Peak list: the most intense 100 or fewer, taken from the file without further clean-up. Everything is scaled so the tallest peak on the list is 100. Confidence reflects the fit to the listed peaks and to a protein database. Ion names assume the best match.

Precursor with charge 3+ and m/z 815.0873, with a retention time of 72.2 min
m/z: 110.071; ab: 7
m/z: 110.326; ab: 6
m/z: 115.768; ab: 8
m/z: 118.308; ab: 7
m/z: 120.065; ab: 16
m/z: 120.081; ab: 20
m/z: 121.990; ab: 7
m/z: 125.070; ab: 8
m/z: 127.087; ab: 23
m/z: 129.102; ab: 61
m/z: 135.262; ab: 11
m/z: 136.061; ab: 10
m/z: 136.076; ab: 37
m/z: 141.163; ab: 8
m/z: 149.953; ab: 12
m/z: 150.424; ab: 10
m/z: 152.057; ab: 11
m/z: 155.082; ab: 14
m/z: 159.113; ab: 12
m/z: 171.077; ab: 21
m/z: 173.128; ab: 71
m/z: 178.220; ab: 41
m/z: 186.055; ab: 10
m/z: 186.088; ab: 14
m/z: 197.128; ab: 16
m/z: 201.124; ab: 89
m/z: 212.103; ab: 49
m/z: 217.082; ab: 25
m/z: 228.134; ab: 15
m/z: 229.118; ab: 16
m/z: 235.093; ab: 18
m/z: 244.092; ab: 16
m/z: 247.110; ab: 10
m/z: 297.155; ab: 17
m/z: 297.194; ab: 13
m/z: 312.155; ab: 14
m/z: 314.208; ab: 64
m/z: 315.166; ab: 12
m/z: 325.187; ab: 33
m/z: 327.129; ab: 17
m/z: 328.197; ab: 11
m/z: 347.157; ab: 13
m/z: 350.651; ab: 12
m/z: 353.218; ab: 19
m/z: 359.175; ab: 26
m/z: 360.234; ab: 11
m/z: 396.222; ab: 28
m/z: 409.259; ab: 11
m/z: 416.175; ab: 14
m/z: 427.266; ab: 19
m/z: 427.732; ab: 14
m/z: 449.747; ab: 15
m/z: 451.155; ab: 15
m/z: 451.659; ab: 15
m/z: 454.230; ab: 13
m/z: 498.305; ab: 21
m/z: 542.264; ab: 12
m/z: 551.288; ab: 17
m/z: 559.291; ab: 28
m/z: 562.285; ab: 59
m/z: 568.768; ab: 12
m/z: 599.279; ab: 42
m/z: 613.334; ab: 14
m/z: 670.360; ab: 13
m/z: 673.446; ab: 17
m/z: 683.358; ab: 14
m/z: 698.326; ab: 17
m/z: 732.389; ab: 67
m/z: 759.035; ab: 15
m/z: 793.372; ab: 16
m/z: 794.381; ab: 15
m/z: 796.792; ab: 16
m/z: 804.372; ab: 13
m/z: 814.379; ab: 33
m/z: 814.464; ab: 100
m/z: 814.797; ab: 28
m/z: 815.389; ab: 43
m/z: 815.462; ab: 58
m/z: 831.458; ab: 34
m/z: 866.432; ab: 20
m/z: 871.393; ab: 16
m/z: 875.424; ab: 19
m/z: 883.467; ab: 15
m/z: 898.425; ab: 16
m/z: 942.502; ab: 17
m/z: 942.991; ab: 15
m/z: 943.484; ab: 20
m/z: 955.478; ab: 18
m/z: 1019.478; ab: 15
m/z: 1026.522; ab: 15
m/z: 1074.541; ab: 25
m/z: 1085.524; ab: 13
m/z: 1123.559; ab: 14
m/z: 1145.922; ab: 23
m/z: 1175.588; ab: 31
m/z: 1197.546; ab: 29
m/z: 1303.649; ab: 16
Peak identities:
mz,ion
120.07,y1
235.09,y2
562.29,y5
732.39,y7
831.46,y8
1074.54,y10
1175.59,y11
1303.65,y12
942.99,y18(2+)
201.12,b2
314.21,b3
559.29,b5
883.47,b8
217.08,y2-H2O
416.18,y4-H2O
542.26,b5-NH3
173.13,a2
297.16,internal-SVQ-H2O
315.17,internal-SVQ
325.19,internal-PNI
328.20,internal-KQA
359.18,internal-LMN
396.22,internal-PNIA
427.27,internal-GLKQ
943.48,y18(2+) iso1
Assignment: TVLMNPNIASVQTNEVGLKQADT, probability 0.99
Chemical formula: C103H175N29O37S; Matched intensity: 36%; Bonds covered: 12 of 22

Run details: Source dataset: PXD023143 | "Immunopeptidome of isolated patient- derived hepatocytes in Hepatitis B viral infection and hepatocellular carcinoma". The origin of the sample is Homo sapiens. Sample conditions: extract: HLA-I bound peptides (immunoprecipitation). Digestion: none; peptides measured without protease treatment. MS2 spectra: HCD, acquired on Orbitrap Fusion Lumos.